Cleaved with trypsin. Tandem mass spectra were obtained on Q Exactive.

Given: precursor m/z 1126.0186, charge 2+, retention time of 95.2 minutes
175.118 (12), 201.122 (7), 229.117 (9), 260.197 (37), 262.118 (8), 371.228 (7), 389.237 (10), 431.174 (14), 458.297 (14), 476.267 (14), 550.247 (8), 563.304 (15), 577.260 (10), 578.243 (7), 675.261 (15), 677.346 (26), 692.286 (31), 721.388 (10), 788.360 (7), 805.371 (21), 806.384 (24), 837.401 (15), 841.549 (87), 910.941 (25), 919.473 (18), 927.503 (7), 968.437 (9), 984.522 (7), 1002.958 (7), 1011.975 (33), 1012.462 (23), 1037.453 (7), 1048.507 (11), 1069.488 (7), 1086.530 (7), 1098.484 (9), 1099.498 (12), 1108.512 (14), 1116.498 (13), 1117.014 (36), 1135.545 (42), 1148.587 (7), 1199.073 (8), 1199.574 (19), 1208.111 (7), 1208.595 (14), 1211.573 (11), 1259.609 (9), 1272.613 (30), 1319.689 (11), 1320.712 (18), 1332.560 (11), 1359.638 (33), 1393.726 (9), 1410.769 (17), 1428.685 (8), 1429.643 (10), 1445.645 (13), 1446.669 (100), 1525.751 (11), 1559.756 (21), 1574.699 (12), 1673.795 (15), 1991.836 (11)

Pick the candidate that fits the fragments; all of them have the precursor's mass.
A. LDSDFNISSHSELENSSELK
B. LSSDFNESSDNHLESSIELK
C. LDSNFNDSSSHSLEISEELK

Option A: LDSDFNISSHSELENSSELK.

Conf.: near certain
Identified fragments:
* 260.197 = y2
* 389.237 = y3
* 476.267 = y4
* 563.304 = y5
* 677.346 = y6
* 806.384 = y7
* 919.473 = y8
* 1048.507 = y9
* 1135.545 = y10
* 1272.613 = y11
* 1359.638 = y12
* 1446.669 = y13
* 1559.756 = y14
* 1673.795 = y15
* 837.401 = y15++
* 910.941 = y16++
* 968.437 = y17++
* 1011.975 = y18++
* 1069.488 = y19++
* 229.117 = b2
* 431.174 = b4
* 578.243 = b5
* 692.286 = b6
* 805.371 = b7
* 1116.498 = b10
* 1332.560 = b12
* 1445.645 = b13
* 1574.699 = b14
* 1991.836 = b18
* 371.228 = y3-H2O
* 1428.685 = y13-H2O
* 1429.643 = y13-NH3
* 1002.958 = y18-H2O++
* 675.261 = b6-NH3
* 788.360 = b7-NH3
* 1098.484 = b10-H2O
* 550.247 = b10-NH3++
* 201.122 = a2
* 1117.014 = precursor-H2O++
* 262.118 = int. FN